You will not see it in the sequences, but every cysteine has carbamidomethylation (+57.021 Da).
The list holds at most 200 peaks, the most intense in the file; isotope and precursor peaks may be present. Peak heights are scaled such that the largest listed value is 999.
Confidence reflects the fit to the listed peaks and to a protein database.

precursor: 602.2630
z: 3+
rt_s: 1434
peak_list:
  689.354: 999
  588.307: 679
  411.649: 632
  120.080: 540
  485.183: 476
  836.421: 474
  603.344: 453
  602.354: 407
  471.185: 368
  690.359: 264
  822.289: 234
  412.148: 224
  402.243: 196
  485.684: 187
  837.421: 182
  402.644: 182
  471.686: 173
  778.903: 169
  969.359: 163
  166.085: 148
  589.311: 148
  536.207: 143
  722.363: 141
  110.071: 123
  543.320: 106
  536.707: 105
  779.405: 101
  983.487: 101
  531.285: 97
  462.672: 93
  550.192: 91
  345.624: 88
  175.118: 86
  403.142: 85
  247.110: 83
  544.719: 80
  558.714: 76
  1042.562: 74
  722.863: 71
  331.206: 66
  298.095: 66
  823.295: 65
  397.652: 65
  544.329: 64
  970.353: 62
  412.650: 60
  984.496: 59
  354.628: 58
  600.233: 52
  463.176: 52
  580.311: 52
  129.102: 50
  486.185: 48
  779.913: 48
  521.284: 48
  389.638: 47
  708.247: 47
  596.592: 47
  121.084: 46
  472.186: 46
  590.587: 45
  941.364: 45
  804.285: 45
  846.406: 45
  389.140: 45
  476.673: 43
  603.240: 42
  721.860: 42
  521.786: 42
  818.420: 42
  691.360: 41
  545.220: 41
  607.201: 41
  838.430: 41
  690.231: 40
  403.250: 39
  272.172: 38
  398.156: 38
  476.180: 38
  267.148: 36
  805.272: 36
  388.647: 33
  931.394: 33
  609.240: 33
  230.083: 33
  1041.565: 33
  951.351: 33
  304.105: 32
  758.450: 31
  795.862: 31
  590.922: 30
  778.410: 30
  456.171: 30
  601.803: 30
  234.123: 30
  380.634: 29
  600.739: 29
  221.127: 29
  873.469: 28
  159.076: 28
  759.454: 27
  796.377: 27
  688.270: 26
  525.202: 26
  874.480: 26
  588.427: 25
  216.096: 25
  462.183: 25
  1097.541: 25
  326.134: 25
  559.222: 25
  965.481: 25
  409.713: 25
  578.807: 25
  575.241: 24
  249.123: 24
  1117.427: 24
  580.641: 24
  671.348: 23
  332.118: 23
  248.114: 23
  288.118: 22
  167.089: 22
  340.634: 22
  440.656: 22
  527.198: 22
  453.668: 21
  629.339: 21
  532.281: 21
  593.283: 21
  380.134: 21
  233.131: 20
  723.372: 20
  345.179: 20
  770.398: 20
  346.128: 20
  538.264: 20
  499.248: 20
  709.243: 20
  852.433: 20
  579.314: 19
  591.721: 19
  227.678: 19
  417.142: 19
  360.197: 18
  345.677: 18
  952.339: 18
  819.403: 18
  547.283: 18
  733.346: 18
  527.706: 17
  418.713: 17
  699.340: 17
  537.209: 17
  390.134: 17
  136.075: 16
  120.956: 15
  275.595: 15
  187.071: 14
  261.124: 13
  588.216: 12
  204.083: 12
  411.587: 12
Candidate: HCHDGTNFFTGEAGVR
Assignment confidence: very strong
Close rivals: n/a
Molecular formula: C76H109N25O25S
Calculated monoisotopic mass: 1803.7747 Da
Precursor error: -4.2 ppm
Bond coverage: 12 of 15
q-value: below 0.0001
Protein: Alpha-L-iduronidase (IDUA, P35475)
Species: Homo sapiens
Order not shown by the fragments: H1-C2, H3-D4, G14-V15
Matched peaks: 689.35 y7; 588.31 y6; 411.65 b7²⁺; 120.08 Imm-F; 485.18 b8²⁺; 836.42 y8; 690.36 y7 13C; 822.29 b7; 412.15 b7²⁺ 13C; 402.24 y4; 485.68 b8²⁺ 13C; 837.42 y8 13C; 402.64 b7-H2O²⁺; 969.36 b8; 589.31 y6 13C; 110.07 Imm-H; 983.49 y9; 531.29 y5; 345.62 b6-H2O²⁺; 175.12 y1; 403.14 b7-H2O²⁺ 13C; 558.71 b9²⁺; 331.21 y3; 298.10 b2; 823.30 b7 13C; 970.35 b8 13C; 412.65 b7²⁺ 13C2; 984.50 y9 13C; 354.63 b6²⁺; 600.23 b10-H2O²⁺; 486.19 b8²⁺ 13C2; 708.25 b6; 596.59 parent-NH3³⁺; 121.08 Imm-F 13C; 941.36 a8; 804.29 b7-H2O; 476.67 b8-NH3²⁺; 691.36 y7 13C2; 607.20 b5; 838.43 y8 13C2; 690.23 b6-H2O; 403.25 y4 13C; 476.18 b8-H2O²⁺; 609.24 b10²⁺; 951.35 b8-H2O; 304.11 b5²⁺; 600.74 b10-H2O²⁺ 13C; 221.13 internal FT-CO; 159.08 internal GT; 216.10 internal TN; 1097.54 y10; 965.48 y9-H2O; 409.71 y8-H2O²⁺; 249.12 internal FT; 671.35 y7-H2O; 288.12 internal TGE; 345.18 y7²⁺; 346.13 b6-H2O²⁺ 13C; 417.14 b3-H2O; 345.68 y7²⁺ 13C; 952.34 b8-NH3; 819.40 y8-NH3; 418.71 y8²⁺; 275.60 b4²⁺; 187.07 internal GE
Probably co-isolated: VM(+15.99)LGETNPADSKPGTIR [z=3] - 247.11 b2; 543.32 y5; 758.45 y7; 873.47 y8; 1041.57 y10

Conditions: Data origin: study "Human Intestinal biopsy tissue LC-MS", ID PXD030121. The sample analysed here came from Homo sapiens. Recorded for this sample: material: colon biopsy tissue; clinical group: severe ulcerative colitis; treatment: none (no infliximab history). Cleaved with trypsin. The mass spectrometer used was Orbitrap Exploris 480, with HCD as the fragmentation method.